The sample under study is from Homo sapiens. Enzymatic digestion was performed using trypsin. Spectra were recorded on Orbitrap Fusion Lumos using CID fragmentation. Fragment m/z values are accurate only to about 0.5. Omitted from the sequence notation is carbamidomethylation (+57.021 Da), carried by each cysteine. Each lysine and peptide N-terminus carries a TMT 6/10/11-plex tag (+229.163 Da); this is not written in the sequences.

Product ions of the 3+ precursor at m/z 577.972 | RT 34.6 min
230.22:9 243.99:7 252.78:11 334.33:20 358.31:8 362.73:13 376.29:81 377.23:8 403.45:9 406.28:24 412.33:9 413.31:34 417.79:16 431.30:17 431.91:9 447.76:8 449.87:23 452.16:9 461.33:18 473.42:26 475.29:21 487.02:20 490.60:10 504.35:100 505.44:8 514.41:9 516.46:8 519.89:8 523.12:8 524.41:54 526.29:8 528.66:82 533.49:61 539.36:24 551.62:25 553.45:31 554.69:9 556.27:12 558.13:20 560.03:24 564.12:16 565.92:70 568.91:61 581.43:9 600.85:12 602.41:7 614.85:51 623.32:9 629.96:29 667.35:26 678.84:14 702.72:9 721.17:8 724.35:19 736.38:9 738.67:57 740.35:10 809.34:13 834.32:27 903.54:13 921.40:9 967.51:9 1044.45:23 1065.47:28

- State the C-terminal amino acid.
  K, that is, lysine.

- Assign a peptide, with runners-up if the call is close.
  QPS(+79.97)VLSSGYQK
Posterior probability: 0.99

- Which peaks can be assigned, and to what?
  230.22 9 ?
243.99 7 ?
252.78 11 y2^2+
334.33 20 y3^2+
358.31 8 ?
362.73 13 y4^2+
376.29 81 y1
377.23 8 y1 13C
403.45 9 ?
406.28 24 y5^2+
412.33 9 b6-98^2+
413.31 34 ?
417.79 16 b5^2+
431.30 17 ?
431.91 9 ?
447.76 8 ?
449.87 23 y6^2+
452.16 9 b6-18^2+
461.33 18 b6^2+
473.42 26 ?
475.29 21 ?
487.02 20 ?
490.60 10 ?
504.35 100 y2
505.44 8 y2 13C
514.41 9 ?
516.46 8 ?
519.89 8 ?
523.12 8 ?
524.41 54 b8-18^2+ or b3-98
526.29 8 ?
528.66 82 ?
533.49 61 b8^2+
539.36 24 ?
551.62 25 ?
553.45 31 ?
554.69 9 ?
556.27 12 y8^2+
558.13 20 ?
560.03 24 ?
564.12 16 ?
565.92 70 b9-98^2+
568.91 61 ?
581.43 9 ?
600.85 12 ?
602.41 7 ?
614.85 51 b9^2+
623.32 9 b4-98
629.96 29 b10-98^2+
667.35 26 y3
678.84 14 b10^2+ or y10-18^2+
702.72 9 ?
721.17 8 b4
724.35 19 y4
736.38 9 b5-98
738.67 57 ?
740.35 10 ?
809.34 13 ?
834.32 27 b5
903.54 13 ?
921.40 9 b6
967.51 9 b8-98
1044.45 23 ?
1065.47 28 b8